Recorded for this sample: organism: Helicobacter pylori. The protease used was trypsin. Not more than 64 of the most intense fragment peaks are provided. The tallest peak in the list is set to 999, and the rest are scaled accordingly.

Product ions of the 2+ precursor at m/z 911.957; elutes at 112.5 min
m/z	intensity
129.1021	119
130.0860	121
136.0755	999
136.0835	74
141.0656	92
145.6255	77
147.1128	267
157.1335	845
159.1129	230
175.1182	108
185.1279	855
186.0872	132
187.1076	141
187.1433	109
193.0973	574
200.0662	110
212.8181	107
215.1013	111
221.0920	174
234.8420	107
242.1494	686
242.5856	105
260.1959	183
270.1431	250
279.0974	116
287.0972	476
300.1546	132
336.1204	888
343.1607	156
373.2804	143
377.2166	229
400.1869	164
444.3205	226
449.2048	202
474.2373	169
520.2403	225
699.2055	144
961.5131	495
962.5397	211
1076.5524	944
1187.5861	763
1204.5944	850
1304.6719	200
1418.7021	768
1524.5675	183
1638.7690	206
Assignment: ALGYDVQDSSVEDALIK 50%; or ALGYDVQDSSVEDALLK 50%
The I/L forms fit the peaks equally well.
Measured neutral mass: 1821.899 Da
Matched peaks under the best match: y1-H2O at 129.1021; y1-NH3 at 130.0860; immonium Y at 136.0755; y1 at 147.1128; a2 at 157.1335; int SV-CO at 159.1129; b2 at 185.1279; int SV at 187.1076; int GY-CO at 193.0973; int DV at 215.1013; int GY at 221.0920; b3 at 242.1494; y2 at 260.1959; int YD at 279.0974; int DAL at 300.1546; int GYD at 336.1204; int DVQ at 343.1607; y3 at 373.2804; y4 at 444.3205; int LGYD at 449.2048; b5 at 520.2403; y9 at 961.5131; y10 at 1076.5524; y11-NH3 at 1187.5861; y11 at 1204.5944; y13 at 1418.7021; y15 at 1638.7690